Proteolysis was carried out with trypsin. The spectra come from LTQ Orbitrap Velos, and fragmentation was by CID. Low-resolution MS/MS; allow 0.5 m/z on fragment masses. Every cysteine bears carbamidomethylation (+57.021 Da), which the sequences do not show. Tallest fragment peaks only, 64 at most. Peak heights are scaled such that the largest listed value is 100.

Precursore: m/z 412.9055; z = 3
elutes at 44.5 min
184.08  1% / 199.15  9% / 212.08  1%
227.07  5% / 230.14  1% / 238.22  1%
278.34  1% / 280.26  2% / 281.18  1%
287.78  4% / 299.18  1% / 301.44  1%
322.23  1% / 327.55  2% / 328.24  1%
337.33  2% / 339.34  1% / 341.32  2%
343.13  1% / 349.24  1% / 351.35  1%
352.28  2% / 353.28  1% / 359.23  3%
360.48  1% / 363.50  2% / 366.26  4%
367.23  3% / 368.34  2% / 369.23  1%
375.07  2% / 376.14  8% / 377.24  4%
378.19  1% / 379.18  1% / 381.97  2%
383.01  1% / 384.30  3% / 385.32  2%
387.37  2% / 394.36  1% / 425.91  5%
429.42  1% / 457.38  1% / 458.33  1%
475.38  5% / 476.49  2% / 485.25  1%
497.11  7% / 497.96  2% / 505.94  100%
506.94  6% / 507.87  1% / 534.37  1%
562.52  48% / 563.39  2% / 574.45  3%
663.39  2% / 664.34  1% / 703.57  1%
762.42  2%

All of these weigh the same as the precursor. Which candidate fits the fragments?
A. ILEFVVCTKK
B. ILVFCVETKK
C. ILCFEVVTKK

Candidate C: ILCFEVVTKK. b and y ions with a match: 5 for A, 5 for B and 15 for C.

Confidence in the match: 0.99
Labelled peaks: 376.14 (y3), 475.38 (y4), 574.45 (y5), 287.78 (y5++), 425.91 (y7++), 505.94 (y8++), 562.52 (y9++), 227.07 (b2), 663.39 (b5), 199.15 (a2), 476.49 (y4 M+1), 664.34 (b5 M+1)